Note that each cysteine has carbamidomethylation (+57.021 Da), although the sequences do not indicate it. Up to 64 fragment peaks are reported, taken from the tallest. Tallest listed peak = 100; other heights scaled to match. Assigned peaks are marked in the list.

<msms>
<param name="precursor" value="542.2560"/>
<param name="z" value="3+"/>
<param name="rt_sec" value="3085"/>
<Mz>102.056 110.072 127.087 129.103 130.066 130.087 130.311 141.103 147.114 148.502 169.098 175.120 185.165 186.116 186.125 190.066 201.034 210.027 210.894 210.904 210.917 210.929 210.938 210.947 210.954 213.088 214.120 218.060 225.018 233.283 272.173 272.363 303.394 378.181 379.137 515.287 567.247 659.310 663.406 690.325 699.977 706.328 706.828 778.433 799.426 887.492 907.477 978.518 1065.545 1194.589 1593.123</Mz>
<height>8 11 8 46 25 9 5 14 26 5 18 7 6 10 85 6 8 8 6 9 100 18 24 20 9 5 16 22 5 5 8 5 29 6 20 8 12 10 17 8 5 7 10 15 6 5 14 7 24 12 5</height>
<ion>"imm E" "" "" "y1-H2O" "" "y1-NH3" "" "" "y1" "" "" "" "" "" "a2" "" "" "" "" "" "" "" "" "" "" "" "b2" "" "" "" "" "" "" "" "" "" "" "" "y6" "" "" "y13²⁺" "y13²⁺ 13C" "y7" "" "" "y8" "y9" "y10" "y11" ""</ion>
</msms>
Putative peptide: NVGCESAEDSTSLKK (almost certain)
Formula: C64H109N19O28S; Calculated mass: 1623.7410 Da; Precursor error: +3.2 ppm; Explained intensity: 38%; Bonds covered: 8 of 14; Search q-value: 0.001; Protein: Esterase-6 (Est-6, P08171); Location: 258-272; Organism: Drosophila melanogaster; Stretches of unproven order: N1-V2, G3-C4, S10-K14

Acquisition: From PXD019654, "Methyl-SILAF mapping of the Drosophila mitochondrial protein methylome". Material from Drosophila melanogaster was analysed. enzyme=trypsin. Ion dissociation was performed by HCD.